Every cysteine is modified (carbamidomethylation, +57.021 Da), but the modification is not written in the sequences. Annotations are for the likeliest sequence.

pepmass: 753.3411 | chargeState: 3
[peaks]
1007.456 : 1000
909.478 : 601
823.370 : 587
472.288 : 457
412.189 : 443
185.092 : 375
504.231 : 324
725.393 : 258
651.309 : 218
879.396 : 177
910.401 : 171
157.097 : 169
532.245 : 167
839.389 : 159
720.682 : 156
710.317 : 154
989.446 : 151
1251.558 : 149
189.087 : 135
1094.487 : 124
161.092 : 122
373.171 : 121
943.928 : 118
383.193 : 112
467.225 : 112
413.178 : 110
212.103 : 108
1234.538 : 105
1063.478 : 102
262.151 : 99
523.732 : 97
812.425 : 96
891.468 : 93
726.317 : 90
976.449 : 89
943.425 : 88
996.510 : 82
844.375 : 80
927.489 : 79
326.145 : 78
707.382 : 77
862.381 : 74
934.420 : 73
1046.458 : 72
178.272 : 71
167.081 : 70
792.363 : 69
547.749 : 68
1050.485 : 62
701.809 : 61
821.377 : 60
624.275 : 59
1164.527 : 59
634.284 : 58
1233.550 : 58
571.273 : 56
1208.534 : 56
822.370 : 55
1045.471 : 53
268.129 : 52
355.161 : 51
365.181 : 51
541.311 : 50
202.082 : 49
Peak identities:
262.15,y2
472.29,y4
726.32,y6
823.37,y7
412.19,y7++
910.40,y8
1007.46,y9
504.23,y9++
1094.49,y10
547.75,y10++
1208.53,y11
710.32,y13++
844.38,y16++
943.43,y18++
189.09,b2
373.17,b4
571.27,b6
839.39,b9
1050.49,b11
1164.53,b12
1251.56,b13
541.31,y5-H3PO4
725.39,y7-H3PO4
812.43,y8-H3PO4
909.48,y9-H3PO4
989.45,y9-H2O
996.51,y10-H3PO4
701.81,y13-NH3++
934.42,y18-H2O++
268.13,b3-H2O
355.16,b4-H2O
821.38,b9-H2O
822.37,b9-NH3
1233.55,b13-H2O
1234.54,b13-NH3
161.09,a2
720.68,precursor-H3PO4+++
157.10,internal SP-CO
167.08,internal SP-H2O
185.09,internal SP
202.08,internal NS
212.10,internal PN
326.15,internal NPN
383.19,internal PSPT
413.18,internal PNNS
467.23,internal PTGPN
624.28,internal PNPNNS
943.93,y18++ M+1
First choice: TSPSPTGPNPNNSPSPSS[+79.9663]PISR - 95%
Calculated monoisotopic mass: 2257.0012 Da
Intensity explained: 84%
Cleavages seen: 12 of 21
Measured neutral mass: 2257.001 Da

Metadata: Species in the dataset: Saccharomyces cerevisiae and Homo sapiens. Sample conditions: extract: phosphopeptides (Fe(III)-IMAC enrichment). The mass spectrometer used for acquisition was Orbitrap Fusion Lumos.